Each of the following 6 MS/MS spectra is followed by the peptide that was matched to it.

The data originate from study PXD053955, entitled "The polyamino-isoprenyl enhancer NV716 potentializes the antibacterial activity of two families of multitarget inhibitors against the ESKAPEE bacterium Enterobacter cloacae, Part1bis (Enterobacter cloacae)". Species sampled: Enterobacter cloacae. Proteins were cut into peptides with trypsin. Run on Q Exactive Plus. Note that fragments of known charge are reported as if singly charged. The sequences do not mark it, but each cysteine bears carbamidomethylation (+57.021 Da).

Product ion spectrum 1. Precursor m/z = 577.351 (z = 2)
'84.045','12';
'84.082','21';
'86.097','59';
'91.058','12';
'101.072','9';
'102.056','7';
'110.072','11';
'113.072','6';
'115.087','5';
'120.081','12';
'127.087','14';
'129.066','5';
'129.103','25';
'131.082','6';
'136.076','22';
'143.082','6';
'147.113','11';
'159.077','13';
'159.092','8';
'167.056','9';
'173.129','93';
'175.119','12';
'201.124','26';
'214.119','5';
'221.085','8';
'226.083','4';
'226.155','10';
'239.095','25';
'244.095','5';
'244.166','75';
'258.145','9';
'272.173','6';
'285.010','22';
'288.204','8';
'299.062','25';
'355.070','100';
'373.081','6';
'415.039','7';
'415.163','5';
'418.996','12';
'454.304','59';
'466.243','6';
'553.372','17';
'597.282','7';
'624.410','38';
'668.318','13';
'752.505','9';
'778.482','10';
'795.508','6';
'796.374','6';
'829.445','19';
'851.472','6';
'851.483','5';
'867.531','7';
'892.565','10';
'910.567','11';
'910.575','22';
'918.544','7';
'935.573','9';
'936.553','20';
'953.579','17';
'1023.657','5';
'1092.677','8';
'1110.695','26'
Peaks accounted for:
- 147.113: y1 +K
- 244.166: y2 +P
- 454.304: y4 +PL
- 553.372: y5 +V
- 624.410: y6 +A
- 795.508: y7 +K[+43.0058]
- 953.579: y9 +GT
- 201.124: b2 +SL
- 258.145: b3 +G
- 129.103: y1-H2O
- 226.155: y2-H2O
- 778.482: y7-NH3
- 935.573: y9-H2O
- 936.553: y9-NH3
- 173.129: a2
- 131.082: internal-GT-CO
- 159.077: internal-GT
- 84.082: immonium K-NH3
- 86.097: immonium L/I
Ranked matches:
#1 SLGTK[+43.0058]AVPLPK (confidence 90%)
Chemical formula: C52H92N14O15 | Cleavages seen: 8 of 10 | Residues whose order the peaks leave open: S1-L2, P8-L9

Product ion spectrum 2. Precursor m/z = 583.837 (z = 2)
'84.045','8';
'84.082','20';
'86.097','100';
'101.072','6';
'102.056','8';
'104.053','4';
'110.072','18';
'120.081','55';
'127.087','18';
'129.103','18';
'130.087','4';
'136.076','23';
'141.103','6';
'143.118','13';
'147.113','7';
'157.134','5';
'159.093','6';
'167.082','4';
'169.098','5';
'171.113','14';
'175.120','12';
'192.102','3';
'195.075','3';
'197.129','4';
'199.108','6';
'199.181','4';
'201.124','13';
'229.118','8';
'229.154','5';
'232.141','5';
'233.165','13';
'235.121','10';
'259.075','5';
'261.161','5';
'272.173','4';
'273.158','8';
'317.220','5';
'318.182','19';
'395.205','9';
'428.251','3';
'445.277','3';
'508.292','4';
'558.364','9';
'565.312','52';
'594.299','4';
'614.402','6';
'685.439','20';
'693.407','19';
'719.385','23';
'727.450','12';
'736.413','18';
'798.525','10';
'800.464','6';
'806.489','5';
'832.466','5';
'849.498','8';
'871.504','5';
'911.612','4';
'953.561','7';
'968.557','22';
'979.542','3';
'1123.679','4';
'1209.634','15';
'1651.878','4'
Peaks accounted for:
- 175.120: y1 +R
- 232.141: y2 +G
- 395.205: y3 +Y
- 508.292: y4 +I
- 565.312: y5 +G
- 736.413: y6 +K[+43.0058]
- 849.498: y7 +I
- 171.113: b2 +GL
- 318.182: b3 +F
- 719.385: y6-NH3
- 832.466: y7-NH3
- 979.542: y8-NH3
- 143.118: a2
- 233.165: internal-LF-CO
- 261.161: internal-LF
- 86.097: immonium L/I
- 120.081: immonium F
- 136.076: immonium Y
Ranked matches:
#1 GLFIK[+43.0058]GIYGR (confidence 90%)
Chemical formula: C55H87N15O13 | Cleavages seen: 8 of 9 | Residues whose order the peaks leave open: G1-L2

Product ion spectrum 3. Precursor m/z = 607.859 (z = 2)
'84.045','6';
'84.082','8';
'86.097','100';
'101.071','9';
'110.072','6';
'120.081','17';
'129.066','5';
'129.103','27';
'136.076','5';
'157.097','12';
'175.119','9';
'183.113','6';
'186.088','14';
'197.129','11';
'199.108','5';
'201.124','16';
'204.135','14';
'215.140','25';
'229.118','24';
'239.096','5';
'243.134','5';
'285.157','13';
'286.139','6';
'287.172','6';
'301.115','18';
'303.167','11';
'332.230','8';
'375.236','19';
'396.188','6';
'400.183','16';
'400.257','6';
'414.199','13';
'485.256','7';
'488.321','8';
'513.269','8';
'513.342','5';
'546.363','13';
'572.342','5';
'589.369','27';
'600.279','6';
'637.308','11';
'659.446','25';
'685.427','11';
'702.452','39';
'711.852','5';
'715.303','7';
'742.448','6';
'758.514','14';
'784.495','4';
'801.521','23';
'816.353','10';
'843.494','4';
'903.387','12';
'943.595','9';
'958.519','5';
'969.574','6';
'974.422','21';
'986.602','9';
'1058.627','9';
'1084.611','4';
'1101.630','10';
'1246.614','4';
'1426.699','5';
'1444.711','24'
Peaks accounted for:
- 204.135: y2 +GK
- 375.236: y3 +K[+43.0058]
- 488.321: y4 +I
- 589.369: y5 +T
- 702.452: y6 +I
- 801.521: y7 +V
- 986.602: y9 +GQ
- 1101.630: y10 +D
- 229.118: b2 +ID
- 286.139: b3 +G
- 414.199: b4 +Q
- 513.269: b5 +V
- 129.103: y1-H2O
- 572.342: y5-NH3
- 685.427: y6-NH3
- 784.495: y7-NH3
- 969.574: y9-NH3
- 1084.611: y10-NH3
- 396.188: b4-H2O
- 201.124: a2
- 186.088: internal-GQ
- 197.129: internal-IT-H2O
- 215.140: internal-IT
- 285.157: internal-GQV
- 301.115: internal-DGQ
- 400.183: internal-DGQV
- 84.045: immonium Q-NH3
- 84.082: immonium K-NH3
- 86.097: immonium L/I
- 101.071: immonium Q
Ranked matches:
#1 IDGQVITIK[+43.0058]GK (confidence 90%)
Chemical formula: C53H95N15O17 | Cleavages seen: 9 of 10 | Residues whose order the peaks leave open: G10-K11

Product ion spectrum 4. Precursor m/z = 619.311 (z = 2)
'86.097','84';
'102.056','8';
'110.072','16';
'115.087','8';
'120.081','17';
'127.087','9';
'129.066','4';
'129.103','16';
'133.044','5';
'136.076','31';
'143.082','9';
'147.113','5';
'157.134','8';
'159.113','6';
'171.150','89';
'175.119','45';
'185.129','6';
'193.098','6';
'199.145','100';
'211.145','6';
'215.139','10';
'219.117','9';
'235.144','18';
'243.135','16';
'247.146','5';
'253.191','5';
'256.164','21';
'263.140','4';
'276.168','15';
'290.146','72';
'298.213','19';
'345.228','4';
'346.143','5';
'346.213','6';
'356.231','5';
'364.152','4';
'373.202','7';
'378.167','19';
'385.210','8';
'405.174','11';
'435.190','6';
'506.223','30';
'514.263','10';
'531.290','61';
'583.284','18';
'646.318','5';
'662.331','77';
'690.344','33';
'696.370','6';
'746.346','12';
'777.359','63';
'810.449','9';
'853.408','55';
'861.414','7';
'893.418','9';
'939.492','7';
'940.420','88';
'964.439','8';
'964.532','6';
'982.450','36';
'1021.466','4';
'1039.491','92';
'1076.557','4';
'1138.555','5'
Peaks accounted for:
- 175.119: y1 +R
- 276.168: y2 +T
- 531.290: y5 +PGT
- 662.331: y6 +M
- 777.359: y7 +D
- 940.420: y8 +Y
- 1039.491: y9 +V
- 1138.555: y10 +V
- 199.145: b2 +VV
- 298.213: b3 +V
- 861.414: b8
- 514.263: y5-NH3
- 171.150: a2
- 235.144: internal-VY-CO
- 263.140: internal-VY
- 378.167: internal-VYD
- 136.076: immonium Y
Ranked matches:
#1 VVVYDMPGTTR (confidence 90%)
Chemical formula: C54H88N14O17S | Cleavages seen: 9 of 10 | Residues whose order the peaks leave open: P7-G8

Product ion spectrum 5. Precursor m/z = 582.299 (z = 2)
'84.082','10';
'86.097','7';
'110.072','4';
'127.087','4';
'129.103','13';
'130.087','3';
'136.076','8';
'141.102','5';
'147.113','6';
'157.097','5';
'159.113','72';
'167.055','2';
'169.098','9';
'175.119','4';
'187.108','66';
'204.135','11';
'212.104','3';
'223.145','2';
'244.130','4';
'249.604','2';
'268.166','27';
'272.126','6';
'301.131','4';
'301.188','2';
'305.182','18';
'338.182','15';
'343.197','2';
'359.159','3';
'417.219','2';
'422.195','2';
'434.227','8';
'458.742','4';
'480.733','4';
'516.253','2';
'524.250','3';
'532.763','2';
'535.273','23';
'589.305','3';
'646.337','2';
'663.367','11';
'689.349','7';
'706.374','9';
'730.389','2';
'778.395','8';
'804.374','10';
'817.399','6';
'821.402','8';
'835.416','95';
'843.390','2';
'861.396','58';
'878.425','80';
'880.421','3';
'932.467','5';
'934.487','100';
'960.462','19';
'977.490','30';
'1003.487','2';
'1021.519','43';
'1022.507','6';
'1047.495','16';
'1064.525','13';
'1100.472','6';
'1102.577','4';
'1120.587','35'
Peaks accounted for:
- 147.113: y1 +K
- 204.135: y2 +G
- 305.182: y3 +T
- 434.227: y4 +E
- 535.273: y5 +T
- 706.374: y6 +K[+43.0058]
- 821.402: y7 +D
- 878.425: y8 +G
- 977.490: y9 +V
- 1064.525: y10 +S
- 532.763: y10^2+
- 187.108: b2 +VS
- 343.197: b4 +VG
- 960.462: b9
- 480.733: b9^2+
- 129.103: y1-H2O
- 130.087: y1-NH3
- 689.349: y6-NH3
- 804.374: y7-NH3
- 861.396: y8-NH3
- 1047.495: y10-NH3
- 524.250: y10-NH3^2+
- 169.098: b2-H2O
- 268.166: b3-H2O
- 159.113: a2
- 932.467: a9
- 157.097: internal-VG
- 244.130: internal-SVG
- 272.126: internal-VGD
- 359.159: internal-SVGD
- 84.082: immonium K-NH3
Ranked matches:
#1 VSVGDK[+43.0058]TETGK (confidence 90%)
Chemical formula: C47H82N14O20 | Cleavages seen: 10 of 10 | Residues whose order the peaks leave open: none

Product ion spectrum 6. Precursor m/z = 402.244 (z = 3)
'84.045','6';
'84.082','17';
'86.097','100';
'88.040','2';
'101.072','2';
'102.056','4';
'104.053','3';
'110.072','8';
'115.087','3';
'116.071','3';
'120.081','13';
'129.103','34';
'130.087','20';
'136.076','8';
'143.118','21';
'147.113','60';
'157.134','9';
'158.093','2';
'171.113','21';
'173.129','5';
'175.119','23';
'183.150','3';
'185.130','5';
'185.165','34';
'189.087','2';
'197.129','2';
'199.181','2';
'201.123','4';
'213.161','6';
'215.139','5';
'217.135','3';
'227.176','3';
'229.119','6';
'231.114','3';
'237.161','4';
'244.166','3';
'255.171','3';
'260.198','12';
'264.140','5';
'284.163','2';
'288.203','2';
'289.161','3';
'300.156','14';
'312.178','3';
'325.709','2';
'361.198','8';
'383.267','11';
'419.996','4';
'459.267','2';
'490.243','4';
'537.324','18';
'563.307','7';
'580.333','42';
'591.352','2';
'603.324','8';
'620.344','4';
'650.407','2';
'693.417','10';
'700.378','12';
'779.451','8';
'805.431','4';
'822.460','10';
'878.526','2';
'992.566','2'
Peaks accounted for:
- 175.119: y1 +R
- 312.178: y2 +H
- 580.333: y4 +PK[+43.0058]
- 693.417: y5 +L
- 822.460: y6 +E
- 992.566: y8 +AV
- 213.161: b2 +VI
- 383.267: b4 +AV
- 158.093: y1-NH3
- 563.307: y4-NH3
- 805.431: y6-NH3
- 185.165: a2
- 143.118: internal-AV-CO
- 157.134: internal-IA-CO
- 171.113: internal-AV
- 185.130: internal-IA
- 201.123: internal-VE-CO
- 229.119: internal-VE
- 300.156: internal-AVE
- 84.045: immonium E-H2O
- 86.097: immonium L/I
- 102.056: immonium E
- 110.072: immonium H
Ranked matches:
#1 VIAVELPK[+43.0058]HR (confidence 90%)
Chemical formula: C54H93N17O14 | Cleavages seen: 6 of 9 | Residues whose order the peaks leave open: V1-I2, A3-V4, P7-K8